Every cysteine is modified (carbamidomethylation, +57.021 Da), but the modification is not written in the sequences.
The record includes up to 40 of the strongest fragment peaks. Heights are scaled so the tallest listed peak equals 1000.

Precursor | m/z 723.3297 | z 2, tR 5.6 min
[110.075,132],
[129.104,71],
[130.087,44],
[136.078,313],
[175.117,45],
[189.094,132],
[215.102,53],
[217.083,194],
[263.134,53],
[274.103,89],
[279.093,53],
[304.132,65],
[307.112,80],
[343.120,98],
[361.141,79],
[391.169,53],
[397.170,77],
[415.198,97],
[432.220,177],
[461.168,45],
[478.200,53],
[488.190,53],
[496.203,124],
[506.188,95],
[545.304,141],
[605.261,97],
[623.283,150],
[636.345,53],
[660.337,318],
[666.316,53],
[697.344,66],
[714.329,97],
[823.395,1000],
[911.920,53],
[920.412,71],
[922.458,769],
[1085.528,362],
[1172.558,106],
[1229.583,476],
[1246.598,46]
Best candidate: SEGSYVYDINGNK
Certainty: 99%
Molecular formula: C62H92N16O24
Share of listed intensity explained: 71%
Bonds covered: 8 of 12
Fragment ions:
130.087	y1-NH3+
136.078	Imm-Y
217.083	b2+
274.103	b3+
415.198	y4-NH3+
432.220	y4+
506.188	b5-H2O+
545.304	y5+
605.261	b6-H2O+
660.337	y6+
714.329	precursor-H2O++
823.395	y7+
922.458	y8+
1085.528	y9+
1172.558	y10+
1229.583	y11+

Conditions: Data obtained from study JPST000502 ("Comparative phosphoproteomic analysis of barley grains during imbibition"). Sample conditions: organism: Hordeum vulgare; strain: Golden Promise; material: embryo; extract: phosphopeptide enrichment (HAMMOC, titania). Digest: trypsin. For these measurements the instrument was TripleTOF 5600.